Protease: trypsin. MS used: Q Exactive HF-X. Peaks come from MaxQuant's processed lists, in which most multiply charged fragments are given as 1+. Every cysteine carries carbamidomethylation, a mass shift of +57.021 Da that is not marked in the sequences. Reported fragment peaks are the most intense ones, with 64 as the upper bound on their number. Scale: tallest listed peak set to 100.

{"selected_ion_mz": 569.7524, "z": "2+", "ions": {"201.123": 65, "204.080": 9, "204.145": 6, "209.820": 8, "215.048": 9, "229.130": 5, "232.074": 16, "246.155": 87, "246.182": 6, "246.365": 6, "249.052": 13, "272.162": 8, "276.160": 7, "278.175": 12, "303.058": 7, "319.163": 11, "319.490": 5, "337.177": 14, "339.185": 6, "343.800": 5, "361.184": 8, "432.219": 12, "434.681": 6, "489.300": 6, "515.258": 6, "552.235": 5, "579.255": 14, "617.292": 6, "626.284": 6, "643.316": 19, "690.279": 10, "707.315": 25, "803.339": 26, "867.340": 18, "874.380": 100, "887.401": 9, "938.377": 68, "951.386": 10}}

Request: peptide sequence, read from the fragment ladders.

The 2+ precursor ion, m/z 569.7524, has neutral mass 1137.490 Da.

y series read C-terminus first; origin at water plus a proton (19.018):
y2 246.155: +227.137 = perhaps A + R, or L/I + N, or Q + V (order unknown)
y3 361.184: +115.029 = D
y4 432.219: +71.035 = A
y5 579.255: +147.036 = M(+15.99)
y6 707.315: +128.060 = Q
y7 867.340: +160.025 = C(+57.02)
y8 938.377: +71.037 = A
From the last y ion to the whole peptide (MH+): 200.12 = perhaps L/I + S, or T + V (order unknown)

b ladder (N-terminus first), start = proton (1.007):
b2 201.123: +200.116 = perhaps L/I + S, or T + V (order unknown)
b3 272.162: +71.039 = A

These steps get as far as <200.116>ACQM[+15.9949]AD<227.137>, leaving the gaps open.

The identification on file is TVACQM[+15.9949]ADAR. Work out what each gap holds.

Gap 200.116 -> TV (200.116)
Gap 227.137 -> AR (227.138)
The peptide's calculated mass is 1137.491 Da.

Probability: 99%
Identified fragments: 201.12 is b2; 204.08 is internal-AC-CO; 229.13 is y2-NH3; 232.07 is internal-AC; 246.16 is y2; 272.16 is b3; 361.18 is y3; 432.22 is y4; 515.26 is y5-CH4SO; 579.26 is y5; 643.32 is y6-CH4SO; 690.28 is y6-NH3; 707.32 is y6; 867.34 is y7; 874.38 is y8-CH4SO; 938.38 is y8